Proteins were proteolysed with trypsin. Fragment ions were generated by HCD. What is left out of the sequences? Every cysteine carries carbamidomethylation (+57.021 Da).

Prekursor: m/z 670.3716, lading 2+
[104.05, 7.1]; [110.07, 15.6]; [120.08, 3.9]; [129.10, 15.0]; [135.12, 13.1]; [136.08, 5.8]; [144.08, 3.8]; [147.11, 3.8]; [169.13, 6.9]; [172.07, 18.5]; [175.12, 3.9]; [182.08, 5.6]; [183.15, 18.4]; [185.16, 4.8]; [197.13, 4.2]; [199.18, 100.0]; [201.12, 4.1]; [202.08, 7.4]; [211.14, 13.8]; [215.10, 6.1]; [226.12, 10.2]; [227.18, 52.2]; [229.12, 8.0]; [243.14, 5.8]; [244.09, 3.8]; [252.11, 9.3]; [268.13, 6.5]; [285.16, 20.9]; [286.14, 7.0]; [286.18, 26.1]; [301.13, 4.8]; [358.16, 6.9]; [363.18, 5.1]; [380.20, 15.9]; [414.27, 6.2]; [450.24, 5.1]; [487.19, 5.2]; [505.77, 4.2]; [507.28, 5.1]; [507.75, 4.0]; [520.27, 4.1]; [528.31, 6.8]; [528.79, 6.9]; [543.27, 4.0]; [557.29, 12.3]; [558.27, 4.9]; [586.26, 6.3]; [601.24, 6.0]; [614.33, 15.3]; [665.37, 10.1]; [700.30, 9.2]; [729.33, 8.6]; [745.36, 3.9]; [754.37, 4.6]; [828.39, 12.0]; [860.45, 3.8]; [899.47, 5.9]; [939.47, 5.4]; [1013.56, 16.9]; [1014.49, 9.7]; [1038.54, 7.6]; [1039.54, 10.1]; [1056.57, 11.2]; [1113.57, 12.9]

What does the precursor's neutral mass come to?
Neutral mass = 2 × (m/z − 1.00728) = 1338.729 Da.

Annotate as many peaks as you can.
y3 286.18, y4 414.27, y5 528.31, y6 665.37, y8 899.47, y8 2+ 450.24, y9 1014.49, y9 2+ 507.75, y10 1113.57, y10 2+ 557.29, b2 227.18, a2 199.18, internal PI-CO 183.15, internal PI 211.14, internal VD 215.10, internal NK 243.14, internal HN 252.11, internal VDA 286.14, internal YH 301.13, internal HNK 380.20, internal DAYH 487.19, internal YHNK 543.27, Imm-H 110.07, Imm-Y 136.08

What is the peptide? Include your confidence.
LIVDAYHNKPIG
Match confidence: 99%

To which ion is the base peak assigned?
The identity of the m/z 199.18 peak is a2: the first 2 residues (LI), charge 1+, minus CO.

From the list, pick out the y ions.
y3, y4, y5, y6, y8, y9 and y10.

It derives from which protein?
Dentin matrix acidic phosphoprotein 1 (Dmp1, O55188), residues 481 to 492.

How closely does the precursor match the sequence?
m/z calculated: 670.3721. Resulting error: -0.7 ppm.